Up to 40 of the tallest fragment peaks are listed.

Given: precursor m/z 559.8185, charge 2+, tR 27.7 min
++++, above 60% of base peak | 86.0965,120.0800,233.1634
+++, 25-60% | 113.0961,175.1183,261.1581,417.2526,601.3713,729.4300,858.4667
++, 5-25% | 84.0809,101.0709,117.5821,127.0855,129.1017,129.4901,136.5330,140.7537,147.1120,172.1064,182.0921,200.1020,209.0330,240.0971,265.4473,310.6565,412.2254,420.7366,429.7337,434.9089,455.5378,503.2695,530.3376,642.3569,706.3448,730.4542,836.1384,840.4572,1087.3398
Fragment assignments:
175.1183: y1 +R
417.2526: y3 +NK
530.3376: y4 +I
601.3713: y5 +A
729.4300: y6 +Q
858.4667: y7 +E
429.7337: y7(2+)
503.2695: y8(2+) +F
261.1581: b2 +LF
840.4572: y7-H2O
420.7366: y7-H2O(2+)
233.1634: a2
172.1064: int QA-CO
200.1020: int QA
84.0809: K-NH3 immonium
86.0965: L/I immonium
101.0709: Q immonium
120.0800: F immonium
Leading candidate: LFEQAINKR (0.99)
Modified residues: none | Elemental formula: C50H83N15O14 | Monoisotopic mass: 1117.6244 Da | Mass error: -1.7 ppm | Intensity explained: 67% | Cleavages seen: 7 of 8 | Species: Nitrospira moscoviensis | Observed mass: 1117.622 Da | Residues the ladder does not order: N7-K8

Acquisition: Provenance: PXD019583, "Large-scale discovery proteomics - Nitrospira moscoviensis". The sample is from Nitrospira moscoviensis. Sample details: run type: fraction series; strain: M-1; genome: NZ_CP011801.1; material: cells; medium: NOB mineral salts medium with nitrite; setting: membrane bioreactor, steady state; extract: soluble protein fraction, high pH reversed-phase fractionated; fraction: high pH fraction 5. Peptides were generated by digestion with trypsin. MS used: Q Exactive.